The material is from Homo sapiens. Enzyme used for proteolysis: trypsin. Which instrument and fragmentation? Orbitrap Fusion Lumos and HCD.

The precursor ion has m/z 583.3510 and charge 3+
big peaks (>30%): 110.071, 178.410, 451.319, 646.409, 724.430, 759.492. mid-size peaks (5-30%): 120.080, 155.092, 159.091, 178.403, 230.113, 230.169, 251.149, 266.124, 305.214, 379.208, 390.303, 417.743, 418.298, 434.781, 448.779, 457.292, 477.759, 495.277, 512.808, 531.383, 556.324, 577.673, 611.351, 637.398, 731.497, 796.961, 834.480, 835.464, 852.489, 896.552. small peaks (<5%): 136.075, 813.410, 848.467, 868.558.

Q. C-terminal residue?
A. K = lysine.

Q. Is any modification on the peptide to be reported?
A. The answer is yes: a TMTpro tag on the N-terminus and a TMTpro tag on K9.

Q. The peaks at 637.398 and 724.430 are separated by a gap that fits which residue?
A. The step is 87.032; serine (S) has residue mass 87.032 and matches it.

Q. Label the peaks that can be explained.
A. Imm-H 110.071, Imm-W 159.091, int(LH) 251.149, int(HQ) 266.124, whole tag 305.214, int(LHQ) 379.208, a1 390.303, y4-H2O 2+ 417.743, b1 418.298, b5 2+ 448.779, y1 451.319, y5 2+ 495.277, b6 2+ 512.808, b2 531.383, b7 2+ 556.324, precursor-NH3 3+ 577.673, y2 637.398, b3 646.409, y3 724.430, a4 731.497, b4 759.492, y4-H2O 834.480, y4-NH3 835.464, y4 852.489, a5 868.558, b5 896.552

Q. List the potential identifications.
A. (tmtpro)-LLDLHQSWK(tmtpro)
Probability correct: 99%
Runners-up: none in contention